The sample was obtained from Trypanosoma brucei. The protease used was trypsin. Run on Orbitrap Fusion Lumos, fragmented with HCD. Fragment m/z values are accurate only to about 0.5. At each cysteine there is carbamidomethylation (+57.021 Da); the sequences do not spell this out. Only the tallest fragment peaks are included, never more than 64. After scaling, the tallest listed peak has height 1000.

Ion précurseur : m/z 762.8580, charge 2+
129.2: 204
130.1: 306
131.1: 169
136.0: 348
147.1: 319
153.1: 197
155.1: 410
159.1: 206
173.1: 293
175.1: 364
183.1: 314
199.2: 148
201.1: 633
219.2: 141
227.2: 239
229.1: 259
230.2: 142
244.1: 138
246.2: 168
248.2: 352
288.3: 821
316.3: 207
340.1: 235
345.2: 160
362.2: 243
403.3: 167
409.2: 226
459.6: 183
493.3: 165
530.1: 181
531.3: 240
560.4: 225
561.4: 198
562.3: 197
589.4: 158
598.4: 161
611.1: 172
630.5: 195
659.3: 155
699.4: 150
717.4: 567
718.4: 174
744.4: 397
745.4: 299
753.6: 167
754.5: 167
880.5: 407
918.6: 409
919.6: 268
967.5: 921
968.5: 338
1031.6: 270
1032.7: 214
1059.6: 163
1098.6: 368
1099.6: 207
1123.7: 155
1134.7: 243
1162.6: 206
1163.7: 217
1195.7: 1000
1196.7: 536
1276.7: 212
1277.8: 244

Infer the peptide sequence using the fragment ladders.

The precursor sits at m/z 762.8580 with charge 2+, so the neutral mass is 1523.701 Da.

y ladder as read from the C-terminus, with water plus a proton (19.018) as the base:
y1 175.1: +156.1 = R
y2 288.3: +113.2 = L/I
y3 403.3: +115.0 = D
y4 531.3: +128.0 = K/Q
y5 630.5: +99.2 = V
y6 717.4: +86.9 = S
y7 880.5: +163.1 = Y
y8 967.5: +87.0 = S
y9 1098.6: +131.1 = M
y10 1195.7: +97.1 = P
From the final y ion to the whole peptide (MH+): 329.0 = a gap, left open

So far the sequence reads [329.0]PMSYSV(K/Q)DLR, with masses in place of the unread parts. L = Leu or Ile.

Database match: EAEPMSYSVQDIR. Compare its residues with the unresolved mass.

- EAE: calculated 329.122, observed 329.0
Its calculated mass is 1523.693 Da, and the precursor gives 1523.701.

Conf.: confident
What each peak is: 136.0 is imm. Y | 173.1 is a2 | 175.1 is y1 | 183.1 is b2-H2O | 201.1 is b2 | 288.3 is y2 | 403.3 is y3 | 409.2 is b4-H2O | 531.3 is y4 | 598.4 is y10++ | 630.5 is y5 | 717.4 is y6 | 718.4 is y6 iso1 | 880.5 is y7 | 967.5 is y8 | 968.5 is y8 iso1 | 1098.6 is y9 | 1099.6 is y9 iso1 | 1195.7 is y10 | 1196.7 is y10 iso1